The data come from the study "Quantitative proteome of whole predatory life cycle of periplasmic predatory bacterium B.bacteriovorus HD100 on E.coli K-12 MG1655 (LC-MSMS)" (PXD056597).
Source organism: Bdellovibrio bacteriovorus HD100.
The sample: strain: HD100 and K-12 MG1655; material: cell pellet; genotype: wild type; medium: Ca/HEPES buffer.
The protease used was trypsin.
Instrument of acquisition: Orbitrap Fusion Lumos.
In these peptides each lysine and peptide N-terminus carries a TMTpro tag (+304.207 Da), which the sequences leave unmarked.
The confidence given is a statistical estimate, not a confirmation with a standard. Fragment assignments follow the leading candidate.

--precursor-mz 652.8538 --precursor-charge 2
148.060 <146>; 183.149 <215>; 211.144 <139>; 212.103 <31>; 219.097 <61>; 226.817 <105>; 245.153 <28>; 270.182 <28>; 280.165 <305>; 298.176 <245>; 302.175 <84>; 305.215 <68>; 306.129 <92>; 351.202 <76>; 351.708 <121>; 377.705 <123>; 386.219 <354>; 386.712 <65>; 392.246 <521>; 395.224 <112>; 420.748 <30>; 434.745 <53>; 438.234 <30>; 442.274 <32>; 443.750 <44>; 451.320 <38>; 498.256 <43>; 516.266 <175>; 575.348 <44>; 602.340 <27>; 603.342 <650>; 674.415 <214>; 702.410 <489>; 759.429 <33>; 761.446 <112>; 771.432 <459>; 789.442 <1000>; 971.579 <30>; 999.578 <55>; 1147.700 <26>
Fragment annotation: y1 (148.060) | int PL-CO (183.149) | int PL (211.144) | int PN (212.103) | y2 (219.097) | int SPL-H2O (280.165) | int SPL (298.176) | whole tag (305.215) | y3 (306.129) | b1 (392.246) | y5-H2O (498.256) | y5 (516.266) | a3 (575.348) | b3 (603.342) | a4 (674.415) | b4 (702.410) | a5 (761.446) | b5-H2O (771.432) | b5 (789.442) | a7 (971.579) | b7 (999.578)
Interpretation: SPNVSPLSAE
Certainty: 0.99
Mods: only the fixed ones | Precursor error: -1.1 ppm | Bond coverage: 7 of 9 | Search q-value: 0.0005 | From protein: Cell division protein DivIVA homologue (Bd0464, Q6MQK2) | Position in protein: 169-178 | Taxon: Bdellovibrio bacteriovorus | Precursor neutral mass: 1303.693 Da | Stretches of unproven order: P2-N3, P6-L7